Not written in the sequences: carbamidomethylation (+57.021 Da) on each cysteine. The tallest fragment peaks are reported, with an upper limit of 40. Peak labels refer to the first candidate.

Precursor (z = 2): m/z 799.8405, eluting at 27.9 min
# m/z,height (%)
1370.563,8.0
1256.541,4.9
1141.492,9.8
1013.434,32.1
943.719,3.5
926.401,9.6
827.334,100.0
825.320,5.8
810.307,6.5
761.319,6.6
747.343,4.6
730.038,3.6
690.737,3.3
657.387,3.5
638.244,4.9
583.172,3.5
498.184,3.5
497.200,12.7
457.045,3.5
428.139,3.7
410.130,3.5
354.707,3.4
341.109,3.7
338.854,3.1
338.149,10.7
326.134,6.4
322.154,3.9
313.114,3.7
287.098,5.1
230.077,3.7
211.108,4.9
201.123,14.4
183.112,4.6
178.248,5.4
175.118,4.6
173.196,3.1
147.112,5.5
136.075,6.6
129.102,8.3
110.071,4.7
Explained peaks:
mz,ion
136.08,imm(Y)
175.12,y1
201.12,a2
211.11,b2-H2O
230.08,int DN
287.10,int DNG
326.13,b3-H2O
338.15,y2
497.20,b5-H2O
498.18,b5-NH3
810.31,y6-NH3
827.33,y6
926.40,y7
1013.43,y8
1141.49,y10
1370.56,y12
Match: EVDNGASVPYNDM[Dioxidation]R [fairly confident]
Matched intensity: 70% | Bonds covered: 7 of 13 | Measured neutral mass: 1597.666 Da | Order not shown by the fragments: E1-V2, D3-N4, G5-A6, P9-D12

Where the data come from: The sample analysed here came from Prevotella intermedia ATCC 25611 = DSM 20706. Sample details: strain: ATCC 25611. Cleavage enzyme: trypsin. Acquired on Orbitrap Fusion Lumos.